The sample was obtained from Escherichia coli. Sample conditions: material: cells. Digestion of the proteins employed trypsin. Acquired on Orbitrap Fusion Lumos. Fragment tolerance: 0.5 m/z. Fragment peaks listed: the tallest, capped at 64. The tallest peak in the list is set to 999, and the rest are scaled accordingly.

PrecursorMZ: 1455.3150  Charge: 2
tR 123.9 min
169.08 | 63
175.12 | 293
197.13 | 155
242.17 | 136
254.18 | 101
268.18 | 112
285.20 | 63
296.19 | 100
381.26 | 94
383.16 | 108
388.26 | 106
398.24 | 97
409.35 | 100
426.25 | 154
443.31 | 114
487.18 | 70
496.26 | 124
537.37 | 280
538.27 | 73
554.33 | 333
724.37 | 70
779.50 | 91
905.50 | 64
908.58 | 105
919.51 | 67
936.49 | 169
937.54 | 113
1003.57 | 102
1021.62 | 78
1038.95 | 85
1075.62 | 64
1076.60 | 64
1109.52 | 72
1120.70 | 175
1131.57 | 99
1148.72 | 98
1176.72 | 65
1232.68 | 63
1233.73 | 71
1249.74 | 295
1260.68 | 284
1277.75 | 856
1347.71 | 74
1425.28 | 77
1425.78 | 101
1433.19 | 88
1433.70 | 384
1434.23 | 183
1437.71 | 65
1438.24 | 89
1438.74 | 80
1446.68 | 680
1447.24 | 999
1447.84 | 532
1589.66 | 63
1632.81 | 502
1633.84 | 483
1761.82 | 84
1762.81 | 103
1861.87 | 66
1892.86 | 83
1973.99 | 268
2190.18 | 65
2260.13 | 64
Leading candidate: RGVLKPGVELVEPTSGNTGIALAYVAAAR
Reliability: 0.99
Next best: none close
PTMs: none
Theoretical neutral mass: 2908.6134 Da
Precursor mass error: +0.7 ppm
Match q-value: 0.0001
Source protein: Cysteine synthase A (cysK, P0ABK6)
Protein positions: 56-84
Organism: Escherichia coli
Order not shown by the fragments: R1-L4, P6-E9, L10-V11, P13-S15, G16-N17, G19-I20, A21-A23
Fragment matches: 175.12 [y1] | 388.26 [y4] | 487.18 [y5] | 905.50 [y9] | 1075.62 [y11] | 1176.72 [y12] | 1347.71 [y14] | 1632.81 [y17] | 1761.82 [y18] | 1973.99 [y20] | 426.25 [b4] | 554.33 [b5] | 936.49 [b9] | 1148.72 [b11] | 1277.75 [b12] | 2260.13 [b23] | 1233.73 [y25-H2O++] | 197.13 [b2-NH3] | 296.19 [b3-NH3] | 409.35 [b4-NH3] | 537.37 [b5-NH3] | 919.51 [b9-NH3] | 1131.57 [b11-NH3] | 1260.68 [b12-NH3] | 285.20 [a3] | 398.24 [a4] | 779.50 [a8] | 908.58 [a9] | 1021.62 [a10] | 1120.70 [a11] | 1249.74 [a12] | 1446.68 [precursor-H2O++] | 1447.24 [precursor-NH3++] | 538.27 [b5-NH3 iso1] | 937.54 [b9 iso1] | 1633.84 [y17 iso1] | 1762.81 [y18 iso1]